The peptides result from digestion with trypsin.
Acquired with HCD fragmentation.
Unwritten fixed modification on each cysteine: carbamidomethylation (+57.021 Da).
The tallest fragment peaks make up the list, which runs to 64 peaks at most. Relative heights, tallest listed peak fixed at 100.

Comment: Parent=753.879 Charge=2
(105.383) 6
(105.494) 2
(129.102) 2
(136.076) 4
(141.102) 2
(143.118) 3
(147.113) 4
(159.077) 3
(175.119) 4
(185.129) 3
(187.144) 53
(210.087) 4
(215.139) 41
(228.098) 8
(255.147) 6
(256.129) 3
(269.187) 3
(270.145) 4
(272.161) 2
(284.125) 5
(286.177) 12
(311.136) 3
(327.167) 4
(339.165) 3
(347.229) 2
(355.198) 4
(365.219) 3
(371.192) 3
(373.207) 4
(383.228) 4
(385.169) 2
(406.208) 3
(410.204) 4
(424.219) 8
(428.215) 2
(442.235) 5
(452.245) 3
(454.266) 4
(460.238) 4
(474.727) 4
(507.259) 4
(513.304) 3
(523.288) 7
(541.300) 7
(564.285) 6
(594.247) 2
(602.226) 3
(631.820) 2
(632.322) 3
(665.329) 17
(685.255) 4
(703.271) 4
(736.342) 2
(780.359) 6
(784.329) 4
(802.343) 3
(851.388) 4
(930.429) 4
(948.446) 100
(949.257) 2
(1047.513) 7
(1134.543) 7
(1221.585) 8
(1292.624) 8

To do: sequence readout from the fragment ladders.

Neutral mass 1505.743 Da (precursor m/z 753.879, 2+).

The y-ion series, read from the C-terminus, with a start of 19.018 (water plus a proton):
y1 147.113: +128.095 = K
y3 347.229: +200.116 = a mass that would fit L/I + S, or T + V
y4 507.259: +160.030 = C(+57.02)
y5 564.285: +57.026 = G
y6 665.329: +101.044 = T
y7 780.359: +115.030 = D
y8 851.388: +71.029 = A
y9 948.446: +97.058 = P
y10 1047.513: +99.067 = V
y11 1134.543: +87.030 = S
y12 1221.585: +87.042 = S
y13 1292.624: +71.039 = A
How far from the last y ion to MH+? 214.13 = a mass that would fit L/I + T

b ladder from the N-terminus, baseline proton = 1.007:
b2 215.139: +214.132 = a mass that would fit L/I + T
b3 286.177: +71.038 = A
b4 373.207: +87.030 = S
b5 460.238: +87.031 = S

So far the sequence reads [214.132]ASSVPADTGC[200.116]K, with masses in place of the unread parts.

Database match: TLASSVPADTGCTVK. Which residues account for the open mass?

TL accounts for the 214.132 gap (calc. 214.132).
TV accounts for the 200.116 gap (calc. 200.116).
The whole peptide comes to 1505.740 Da, against 1505.743 measured.

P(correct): 99%
Explained peaks: y1-H2O (129.102), y1 (147.113), AS internal (159.077), LA internal (185.129), a2 (187.144), b2 (215.139), LAS internal (272.161), PAD internal (284.125), b3 (286.177), y3 (347.229), b4-H2O (355.198), SSVP internal (371.192), b4 (373.207), PADT internal (385.169), b5-H2O (442.235), b5 (460.238), y9++ (474.727), y4 (507.259), b6-H2O (541.300), y5 (564.285), PADTGC internal (602.226), y6 (665.329), y7 (780.359), y8 (851.388), y9-H2O (930.429), y9 (948.446), y10 (1047.513), y11 (1134.543), y12 (1221.585), y13 (1292.624)